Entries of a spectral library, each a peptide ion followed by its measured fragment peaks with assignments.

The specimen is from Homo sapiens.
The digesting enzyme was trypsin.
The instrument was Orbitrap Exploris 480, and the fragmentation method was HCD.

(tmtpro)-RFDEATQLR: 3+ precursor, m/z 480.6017
110.0710 19
112.0866 24 immonium R-NH3
113.0708 7
115.0863 17
116.0704 17
120.0805 49 immonium F
136.0754 7
156.1127 9
158.0921 30 y1-NH3
175.1185 100 y1
215.1255 6
230.1129 8 int(TQ)
230.1698 9
231.1607 11 b1++
263.1019 6 int(FD)
271.1758 15 y2-NH3
288.2023 13 y2
305.2136 20 whole tag
313.6996 6
322.2403 11
323.2243 19
326.2159 11
362.2082 46 b3++
416.2606 13 y3
426.7292 13 b4++
440.2815 7
444.2881 27
451.3189 11
462.2481 14 b5++
490.7576 7
498.7738 7
503.7663 13 b6-H2O++
512.7713 12 b6++
517.3080 31 y4
521.2848 10
559.7808 6
562.8032 13
567.2850 6
567.7955 8 b7-H2O++
568.2923 11 b7-NH3++
576.8002 17 b7++
588.3450 45 y5
591.3564 10 b2-NH3
631.3182 8
633.3195 8
633.8245 10
634.3269 15
639.8302 24
640.3309 45
641.8350 30
642.3370 37
642.8391 52
643.3394 58
654.8303 7
656.3344 6
699.3770 13 y6-H2O
706.3826 17 b3-NH3
717.3874 71 y6
804.4783 6
832.4139 27 y7
835.4252 10 b4-NH3
979.4822 54 y8
998.4752 7
1118.5583 7
Match confidence: near certain

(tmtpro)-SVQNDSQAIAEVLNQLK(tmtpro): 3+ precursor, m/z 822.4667
110.0710 5
120.0805 21
136.0755 9
157.1333 4 int(AI-CO)
175.1187 4
185.1281 7 int(AI)
201.0865 11 int(AE)
216.0973 5 int(SQ)
228.1337 4 int(VQ)
230.0766 7 int(ND)
230.1698 11
243.1083 7 int(QN)
269.1238 8
300.1546 4 int(AEV)
305.2138 13 whole tag
314.1700 5 int(IAE)
323.2244 7
388.2872 8
392.2458 6 b1
404.1913 5
404.2823 6
424.7243 20
432.1866 6
451.3189 83 y1
459.2346 11
467.7483 5
468.2401 19
476.7531 4
491.3137 18 b2
505.3299 5
523.2643 16
532.2696 13
558.7826 10
559.2769 8
564.4028 46 y2
567.7878 100
619.3722 32 b3
624.3301 10
659.8483 6
668.3931 8
675.4345 6 y3-NH3
678.4459 12
692.4610 12 y3
696.4197 4
711.4334 5
733.4152 10 b4
737.4147 6
789.4755 6 y4-NH3
791.5291 13
803.3907 18
806.5035 29 y4
848.4412 23 b5
902.5628 5 y5-NH3
917.4625 5 b6-H2O
919.5876 22 y5
935.4726 15 b6
1018.6567 5 y6
1063.5315 17 b7
1134.5690 36 b8
1147.6970 4 y7
1218.7352 5 y8
1247.6549 9 b9
1318.6920 4 b10
1447.7301 5 b11
Match confidence: near certain

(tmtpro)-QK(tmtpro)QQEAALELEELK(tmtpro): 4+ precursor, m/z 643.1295
110.0710 6
120.0805 4
197.1279 8
215.1385 11 int(LE-CO)
225.1232 3 int(LE-H2O)
230.1699 15
233.1798 4
241.0815 4 int(EE-H2O)
243.1334 14 int(LE)
258.1078 3 int(QE)
259.0921 5 int(EE)
282.7053 3 y2++
305.2141 11 whole tag
323.2241 10
331.8823 4
372.1761 4 int(ELE)
374.5682 4
388.2870 5
411.9071 3
417.5824 16
433.2918 10 b2++
441.2610 9
450.3165 4
451.3190 83 y1
464.9410 3
497.3193 23 b3++
561.3479 17 b4++
563.4005 3
564.4026 36 y2
579.3765 3
611.8725 4
618.3947 4
621.7052 12
625.3693 4
625.8698 25 b5++
660.8873 6
661.3881 48 b6++
675.4348 5 y3-H2O
682.9098 5
688.3957 4 b7-NH3++
693.4448 20 y3
696.4056 17
696.9068 100 b7++
739.4547 5
752.9471 4
753.4486 42 b8++
803.9716 5
804.4767 6 y4-H2O
817.4681 10
817.9698 71 b9++
822.4876 12 y4
853.9914 6
874.5116 9 b10++
883.5552 5
885.5607 7
886.0615 10
886.4897 3
886.5634 14
887.0626 17
935.5703 4 y5
939.0314 8 b11++
1236.6871 3
1480.8168 3
1619.0022 5
Match confidence: near certain

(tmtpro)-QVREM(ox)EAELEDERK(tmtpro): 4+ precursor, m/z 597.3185
175.1185 8
230.1698 11
304.1609 14
304.2134 11 y2++
305.2137 19 whole tag
323.2243 12
344.7244 5 b3++
368.2334 4
368.7345 100 y3++
388.2870 11
395.2477 10
426.2478 7 y4++
433.2718 10 b1
451.3192 15 y1
468.2577 22
488.2797 4
515.2846 4
532.3416 4 b2
547.3133 6 y6++
559.8082 8
560.0593 8
569.3235 11
572.8224 4
575.3270 5
579.3372 10
580.3410 12
581.3157 39 precursor-CH4SO++++
581.5684 50 precursor-CH4SO++++ 13C
582.3458 5
590.3940 4 y2-NH3
615.3244 10
630.6544 12
647.3156 10
651.9871 8
671.4146 4 b3-NH3
671.8663 5
694.0347 4
703.8670 5 b9++
711.8717 5 y9++
712.3737 5 y9++ 13C
716.7050 4
717.0394 7
721.0428 14
721.3771 21
722.3795 29
722.7143 51
732.0453 6
736.3876 6
742.3756 7
743.7120 11
744.0468 22
750.8825 6
793.9010 48
800.4574 4 b4-NH3
825.8995 19 b11++
858.4196 4
867.4154 4
1000.4919 7
1004.5034 15
1005.5072 18
1018.5001 4
1426.6616 4
1429.6689 7
1430.6731 9
Match confidence: near certain

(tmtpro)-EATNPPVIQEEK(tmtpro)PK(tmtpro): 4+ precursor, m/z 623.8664
110.0710 4
120.0805 3
169.1331 7 int(PV-CO)
175.1185 6
195.1125 3 int(PP)
197.1279 7 int(PV)
230.1696 11
233.1797 4
242.1494 3 int(IQ)
250.1182 3
266.1857 5
274.6893 4 y2++
277.2232 3
294.1805 11 int(PPV)
294.6684 6
305.2137 13 whole tag
323.2242 17
351.6899 6
386.7106 5
388.2870 13
407.2642 5 int(PPVI)
409.2213 6
434.2558 15 b1
449.2340 3
451.3188 14 y1
490.8398 8 y3++
505.2928 14 b2
535.3229 3 int(PPVIQ)
548.3714 49 y2
555.3610 8 y4++
562.3510 4 int(EK(tmtpro))
578.3467 3 a3
588.3299 12 b3-H2O
591.6954 21 y10+++
606.3387 19 b3
613.3574 3
619.8822 14 y5++
674.9047 4 y6-H2O++
675.3602 5
675.3997 7 y6-NH3++
683.9113 21 y6++
691.3917 5 int(EEK(tmtpro))
692.3884 11 a4
702.3725 9 b4-H2O
703.3546 4 b4-NH3
719.3806 6
720.3831 100 b4
740.4531 21 y7++
789.9871 7 y8++
808.9783 4
809.9819 4
819.4518 4 int(QEEK(tmtpro))
838.5131 16 y9++
854.9797 5
856.4847 4
857.4896 4
887.0399 4 y10++
932.5348 4
1013.5579 5 b7
1087.5931 3
1092.6091 3
1128.6584 3
1325.7823 3
1520.8982 3
Match confidence: near certain